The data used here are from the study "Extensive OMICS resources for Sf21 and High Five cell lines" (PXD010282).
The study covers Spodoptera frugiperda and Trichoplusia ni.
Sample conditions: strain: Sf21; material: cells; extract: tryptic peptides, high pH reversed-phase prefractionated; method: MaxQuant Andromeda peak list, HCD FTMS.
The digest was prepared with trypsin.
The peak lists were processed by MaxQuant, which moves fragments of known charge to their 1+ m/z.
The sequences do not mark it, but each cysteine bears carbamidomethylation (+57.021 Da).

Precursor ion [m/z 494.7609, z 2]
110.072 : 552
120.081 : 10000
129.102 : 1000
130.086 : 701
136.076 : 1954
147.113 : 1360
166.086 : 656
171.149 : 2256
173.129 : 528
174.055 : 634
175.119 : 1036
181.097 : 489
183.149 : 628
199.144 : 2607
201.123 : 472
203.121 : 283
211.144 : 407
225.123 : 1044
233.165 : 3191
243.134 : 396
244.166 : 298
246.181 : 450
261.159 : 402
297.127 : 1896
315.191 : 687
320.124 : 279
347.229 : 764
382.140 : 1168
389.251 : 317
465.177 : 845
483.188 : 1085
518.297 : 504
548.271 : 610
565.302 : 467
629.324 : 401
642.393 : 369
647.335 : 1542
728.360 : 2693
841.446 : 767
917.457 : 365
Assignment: FLYW(+31.99)TVK
Estimated confidence: 90%
Formula: C50H69N9O12 | Calculated mass: 987.5066 Da | Precursor error: +0.7 ppm | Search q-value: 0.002
Peak labels: 147.113: y1 | 246.181: y2 | 347.229: y3 | 565.302: y4 | 728.360: y5 | 841.446: y6 | 261.159: b2 | 129.102: y1-H2O | 130.086: y1-NH3 | 548.271: y4-NH3 | 233.165: a2 | 173.129: int TV-CO | 201.123: int TV | 320.124: int W(+31.99)T | 382.140: int YW(+31.99) | 465.177: int YW(+31.99)T-H2O | 483.188: int YW(+31.99)T | 120.081: immonium F | 136.076: immonium Y